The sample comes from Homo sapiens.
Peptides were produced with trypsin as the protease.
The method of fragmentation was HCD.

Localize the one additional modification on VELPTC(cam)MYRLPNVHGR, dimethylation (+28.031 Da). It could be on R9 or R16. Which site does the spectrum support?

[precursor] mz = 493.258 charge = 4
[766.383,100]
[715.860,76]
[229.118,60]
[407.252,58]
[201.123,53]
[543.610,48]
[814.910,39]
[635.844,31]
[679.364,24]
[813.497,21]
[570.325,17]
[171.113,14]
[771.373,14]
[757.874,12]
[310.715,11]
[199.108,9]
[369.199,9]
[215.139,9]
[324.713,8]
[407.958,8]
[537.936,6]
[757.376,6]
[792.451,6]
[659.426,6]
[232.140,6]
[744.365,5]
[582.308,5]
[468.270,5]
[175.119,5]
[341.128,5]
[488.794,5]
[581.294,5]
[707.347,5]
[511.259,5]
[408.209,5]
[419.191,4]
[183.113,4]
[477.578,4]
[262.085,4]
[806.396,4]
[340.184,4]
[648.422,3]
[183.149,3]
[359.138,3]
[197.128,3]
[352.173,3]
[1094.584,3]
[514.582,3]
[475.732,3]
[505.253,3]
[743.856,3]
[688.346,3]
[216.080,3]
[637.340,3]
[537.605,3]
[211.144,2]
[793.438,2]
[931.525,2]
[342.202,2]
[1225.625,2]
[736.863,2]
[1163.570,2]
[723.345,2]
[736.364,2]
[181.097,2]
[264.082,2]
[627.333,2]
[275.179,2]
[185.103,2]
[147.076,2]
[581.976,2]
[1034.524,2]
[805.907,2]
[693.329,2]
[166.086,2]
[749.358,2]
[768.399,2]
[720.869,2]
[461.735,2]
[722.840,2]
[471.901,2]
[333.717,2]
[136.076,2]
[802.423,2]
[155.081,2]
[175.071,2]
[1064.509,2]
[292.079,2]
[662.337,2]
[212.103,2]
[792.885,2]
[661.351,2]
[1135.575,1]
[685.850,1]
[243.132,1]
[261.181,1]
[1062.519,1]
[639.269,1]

The modification lies on R9, hence VELPTC(cam)MYR(me2)LPNVHGR. Looking at y3 at 369.199, y6 at 679.364 and y7 at 792.451, the match is with R9, not with R16.

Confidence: high, 90%
Interpreted peaks:
  136.076 imm. Y
  171.113 internal PT-CO
  175.119 y1
  181.097 internal PT-H2O
  183.149 internal LP-CO
  185.103 y3^2
  199.108 internal PT
  201.123 a2
  211.144 internal LP
  212.103 internal PN
  215.139 internal EL-CO
  229.118 b2
  232.140 y2
  243.132 internal EL
  262.085 internal TC(cam)
  264.082 internal C(cam)M-CO
  292.079 internal C(cam)M
  340.184 y6^2
  341.128 internal PTC(cam)-H2O
  342.202 b3
  352.173 y3-NH3
  359.138 internal PTC(cam)
  369.199 y3
  407.958 y13^4
  408.209 y13^4 M+1
  468.270 y4
  477.578 y11^3
  488.794 y8^2
  505.253 internal PNVHG
  511.259 y12^3
  543.610 y13^3
  570.325 y9^2
  582.308 y5
  627.333 y10-NH3^2
  635.844 y10^2
  639.269 internal C(cam)MYR(me2)
  662.337 y6-NH3
  679.364 y6
  685.850 b11-H2O^2
  707.347 y11-NH3^2
  715.860 y11^2
  757.376 y12-H2O^2
  757.874 y12-NH3^2
  766.383 y12^2
  792.451 y7
  805.907 y13-H2O^2
  806.396 y13-NH3^2
  814.910 y13^2